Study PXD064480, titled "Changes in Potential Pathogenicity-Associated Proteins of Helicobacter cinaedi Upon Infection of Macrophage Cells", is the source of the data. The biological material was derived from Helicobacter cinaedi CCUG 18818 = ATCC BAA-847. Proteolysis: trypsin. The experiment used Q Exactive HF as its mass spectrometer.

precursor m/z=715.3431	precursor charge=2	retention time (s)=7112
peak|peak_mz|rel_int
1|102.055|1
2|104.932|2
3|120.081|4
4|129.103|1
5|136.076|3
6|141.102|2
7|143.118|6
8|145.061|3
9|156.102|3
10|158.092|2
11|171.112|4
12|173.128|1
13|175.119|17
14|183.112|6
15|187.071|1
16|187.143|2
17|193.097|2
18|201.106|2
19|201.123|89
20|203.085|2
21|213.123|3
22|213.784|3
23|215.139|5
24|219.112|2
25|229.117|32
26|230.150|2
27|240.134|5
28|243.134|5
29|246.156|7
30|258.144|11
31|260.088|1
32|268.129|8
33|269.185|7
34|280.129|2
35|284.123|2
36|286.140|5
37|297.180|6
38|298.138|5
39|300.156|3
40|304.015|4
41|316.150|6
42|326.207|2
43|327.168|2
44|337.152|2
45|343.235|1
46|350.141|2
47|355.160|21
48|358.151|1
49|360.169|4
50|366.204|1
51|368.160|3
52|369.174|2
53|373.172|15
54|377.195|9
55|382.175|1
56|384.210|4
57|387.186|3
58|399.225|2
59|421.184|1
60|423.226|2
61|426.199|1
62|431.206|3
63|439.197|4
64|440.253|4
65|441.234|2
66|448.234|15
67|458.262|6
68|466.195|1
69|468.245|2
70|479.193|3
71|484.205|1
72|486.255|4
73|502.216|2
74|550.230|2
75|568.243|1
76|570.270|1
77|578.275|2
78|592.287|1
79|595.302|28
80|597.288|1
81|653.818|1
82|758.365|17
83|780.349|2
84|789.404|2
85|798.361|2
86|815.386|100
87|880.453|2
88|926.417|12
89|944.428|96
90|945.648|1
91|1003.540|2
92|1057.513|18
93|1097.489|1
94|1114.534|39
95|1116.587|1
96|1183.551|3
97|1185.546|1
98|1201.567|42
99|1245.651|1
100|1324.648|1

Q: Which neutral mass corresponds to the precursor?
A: Result 1428.672 Da; calc: (m/z − 1.00728) × 2.

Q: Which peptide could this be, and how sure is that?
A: DLSGLEGYFAMAR
Assignment confidence: near certain

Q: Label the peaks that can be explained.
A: {"y1": 175.119, "y2": 246.156, "y3": 377.195, "y4": 448.234, "y5": 595.302, "y6": 758.365, "y7": 815.386, "y8": 944.428, "y9": 1057.513, "y10": 1114.534, "y11": 1201.567, "b2": 229.117, "b3": 316.150, "b4": 373.172, "b5": 486.255, "y1-NH3": 158.092, "y3-NH3": 360.169, "y4-NH3": 431.206, "y5-NH3": 578.275, "y7-NH3": 798.361, "y8-H2O": 926.417, "y11-H2O": 1183.551, "y11-H2O 2+": 592.287, "b3-H2O": 298.138, "b4-H2O": 355.160, "b5-H2O": 468.245, "b6-H2O": 597.288, "a2": 201.123, "a5": 458.262, "internal-GL-CO": 143.118, "internal-SG": 145.061, "internal-GL": 171.112, "internal-EG": 187.071, "internal-AM": 203.085, "internal-LE-CO": 215.139, "internal-FA": 219.112, "internal-LSG-H2O": 240.134, "internal-LE": 243.134, "internal-LSG": 258.144, "internal-GLE": 300.156, "internal-GYF": 368.160, "internal-YFA": 382.175, "internal-SGLE": 387.186, "internal-GYFA": 439.197, "imm. E": 102.055, "imm. F": 120.081, "imm. Y": 136.076}

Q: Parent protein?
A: 5-methyltetrahydropteroyltriglutamate--homocysteine S-methyltransferase (metE, A0AAI8QHW5), residues 81 to 93.

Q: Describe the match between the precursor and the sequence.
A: The theoretical m/z is 715.3427, which gives an error of +0.6 ppm.